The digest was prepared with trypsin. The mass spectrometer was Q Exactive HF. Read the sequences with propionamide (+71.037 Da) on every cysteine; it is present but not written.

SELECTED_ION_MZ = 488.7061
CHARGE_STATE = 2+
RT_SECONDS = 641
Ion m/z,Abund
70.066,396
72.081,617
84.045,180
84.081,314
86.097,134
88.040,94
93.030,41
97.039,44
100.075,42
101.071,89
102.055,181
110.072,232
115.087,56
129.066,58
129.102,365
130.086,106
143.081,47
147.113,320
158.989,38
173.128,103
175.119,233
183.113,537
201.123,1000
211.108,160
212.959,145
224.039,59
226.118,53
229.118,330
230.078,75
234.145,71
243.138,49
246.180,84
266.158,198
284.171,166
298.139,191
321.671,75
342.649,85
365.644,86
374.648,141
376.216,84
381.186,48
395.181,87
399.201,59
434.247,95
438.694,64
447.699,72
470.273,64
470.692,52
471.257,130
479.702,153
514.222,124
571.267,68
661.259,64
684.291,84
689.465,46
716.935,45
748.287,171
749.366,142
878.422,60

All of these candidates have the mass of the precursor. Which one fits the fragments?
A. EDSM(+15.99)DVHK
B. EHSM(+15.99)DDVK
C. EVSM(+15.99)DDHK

C = EVSM(+15.99)DDHK. How many b and y ions match? 2 for A, 2 for B and 8 for C.

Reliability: very high
Labelled peaks:
72.081: V immonium
84.045: E-H2O immonium
84.081: K-NH3 immonium
88.040: D immonium
102.055: a1
110.072: H immonium
129.102: y1-H2O
130.086: y1-NH3
147.113: y1
201.123: a2
211.108: b2-H2O
229.118: b2
266.158: y2-H2O
284.171: y2
298.139: b3-H2O
342.649: y6-CH4SO++
365.644: y6-H2O++
374.648: y6++
381.186: y3-H2O
399.201: y3
479.702: precursor-H2O++
514.222: y4
661.259: y5
684.291: y6-CH4SO
748.287: y6